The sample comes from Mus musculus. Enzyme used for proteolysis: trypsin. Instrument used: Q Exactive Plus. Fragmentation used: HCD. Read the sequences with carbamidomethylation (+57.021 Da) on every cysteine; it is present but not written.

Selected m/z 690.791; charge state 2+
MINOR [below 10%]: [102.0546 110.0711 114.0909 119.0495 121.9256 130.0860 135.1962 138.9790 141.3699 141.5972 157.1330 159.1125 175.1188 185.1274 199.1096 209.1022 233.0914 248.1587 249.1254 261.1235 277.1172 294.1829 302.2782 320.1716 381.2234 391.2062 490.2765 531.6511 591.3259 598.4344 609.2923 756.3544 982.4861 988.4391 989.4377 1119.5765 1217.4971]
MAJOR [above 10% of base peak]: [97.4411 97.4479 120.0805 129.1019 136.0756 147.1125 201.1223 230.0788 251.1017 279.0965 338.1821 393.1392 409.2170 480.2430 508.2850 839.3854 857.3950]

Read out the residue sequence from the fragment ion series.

The precursor at m/z 690.791, charge 2+, has a neutral mass of 1379.567 Da.

y series from the C-terminal end, starting value H2O + H+ (19.018):
y1 147.1125: +128.0947 = K
y2 294.1829: +147.0704 = F
y(n) 480.2430: +186.0601 = a gap consistent with W, or A + D, or E + G
y(n) 609.2923: +129.0493 = E
y(n) 756.3544: +147.0621 = F
y(n) 857.3950: +101.0406 = T
y(n) 988.4391: +131.0441 = M
y(n) 1217.4971: +229.0580 = a gap consistent with D + N
Delta mass, final y ion to intact peptide (MH+): 163.08 = Y

Series: b; read from: N-terminus; start: a proton (1.007):
b2 279.0965: +278.0892 = a gap consistent with D + Y, or F + M, or M + M(+15.99)
b3 393.1392: +114.0427 = N

Across the two ladders, b 279.0965 to the complement of y 1217.4971: 115.01 = D

Sequence with mass gaps: YDNMTFE{186.0601}FK.

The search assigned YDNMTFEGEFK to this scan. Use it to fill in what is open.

GE accounts for the 186.0601 gap (calc. 186.064).
Its calculated mass is 1379.570 Da, and the precursor gives 1379.567.

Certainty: 0.99
Assigned peaks:
102.0546	imm. E
120.0805	imm. F
129.1019	y1-H2O
130.0860	y1-NH3
136.0756	imm. Y
147.1125	y1
251.1017	a2
277.1172	int FE
279.0965	b2
294.1829	y2
393.1392	b3
480.2430	y4
609.2923	y5
756.3544	y6
839.3854	y7-H2O
857.3950	y7
988.4391	y8
1217.4971	y10